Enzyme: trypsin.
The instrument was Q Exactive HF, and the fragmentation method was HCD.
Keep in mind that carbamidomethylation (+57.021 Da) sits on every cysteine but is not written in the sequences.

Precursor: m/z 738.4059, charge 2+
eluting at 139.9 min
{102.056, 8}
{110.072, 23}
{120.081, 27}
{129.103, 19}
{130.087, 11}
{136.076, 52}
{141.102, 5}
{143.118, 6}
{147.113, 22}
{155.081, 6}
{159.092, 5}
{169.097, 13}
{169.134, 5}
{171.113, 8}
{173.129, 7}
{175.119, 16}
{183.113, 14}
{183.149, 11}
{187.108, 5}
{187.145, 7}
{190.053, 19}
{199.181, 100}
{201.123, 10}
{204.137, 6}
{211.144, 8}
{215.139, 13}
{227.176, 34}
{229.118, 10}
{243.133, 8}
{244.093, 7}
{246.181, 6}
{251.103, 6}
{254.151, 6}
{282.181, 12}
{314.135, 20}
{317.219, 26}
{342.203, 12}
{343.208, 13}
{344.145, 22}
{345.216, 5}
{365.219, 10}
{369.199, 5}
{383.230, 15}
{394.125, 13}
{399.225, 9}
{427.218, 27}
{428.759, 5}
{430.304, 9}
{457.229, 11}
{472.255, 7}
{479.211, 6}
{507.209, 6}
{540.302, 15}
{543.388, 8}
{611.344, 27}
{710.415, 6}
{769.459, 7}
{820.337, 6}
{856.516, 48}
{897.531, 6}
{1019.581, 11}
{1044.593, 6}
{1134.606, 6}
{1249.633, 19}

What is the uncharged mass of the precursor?
By the relation M = (m/z − 1.00728) × 2, M is 1474.797 Da.

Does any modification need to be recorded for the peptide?
Negative.

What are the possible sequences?
LLDDYPTDLIAVK [near certain, 99%]

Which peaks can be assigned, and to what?
  129.103 y1-H2O+
  130.087 y1-NH3+
  136.076 imm Y
  143.118 internal AV-CO
  147.113 y1+
  171.113 internal AV
  199.181 a2+
  201.123 internal LD-CO
  227.176 b2+
  229.118 internal LD
  246.181 y2+
  314.135 internal PTD
  317.219 y3+
  342.203 b3+
  344.145 internal LDD
  394.125 internal DDY
  427.218 internal PTDL
  428.759 y8++
  430.304 y4+
  457.229 b4+
  507.209 internal LDDY
  540.302 internal PTDLI
  543.388 y5+
  611.344 internal PTDLIA
  856.516 y8+
  1019.581 y9+
  1134.606 y10+
  1249.633 y11+

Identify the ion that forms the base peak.
m/z 199.181 = a2+; the first 2 residues (LL), charge 1+, minus CO.